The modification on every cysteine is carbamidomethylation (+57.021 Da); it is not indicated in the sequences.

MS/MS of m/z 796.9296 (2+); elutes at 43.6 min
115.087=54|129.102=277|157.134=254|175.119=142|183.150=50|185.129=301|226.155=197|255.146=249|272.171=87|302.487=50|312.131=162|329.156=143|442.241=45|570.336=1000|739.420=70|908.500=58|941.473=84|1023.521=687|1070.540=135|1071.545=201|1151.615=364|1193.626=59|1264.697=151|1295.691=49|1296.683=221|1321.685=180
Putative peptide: DGRLPLGQADGIQPR (confidence 99%)
Explained intensity: 66%
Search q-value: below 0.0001
Stretches of unproven order: G2-R3, P5-L6, G7-A9, G11-I12
Interpreted peaks: 175.119 -> y1, 272.171 -> y2, 570.336 -> y5, 941.473 -> y9, 1151.615 -> y11, 1264.697 -> y12, 739.420 -> y14²⁺, 329.156 -> b3, 442.241 -> b4, 908.500 -> b9, 1023.521 -> b10, 1193.626 -> b12, 1321.685 -> b13, 255.146 -> y2-NH3, 312.131 -> b3-NH3

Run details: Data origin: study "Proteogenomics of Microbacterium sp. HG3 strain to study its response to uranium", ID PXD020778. Source species: Microbacterium sp. Protease: trypsin. Instrument of acquisition: Q Exactive HF.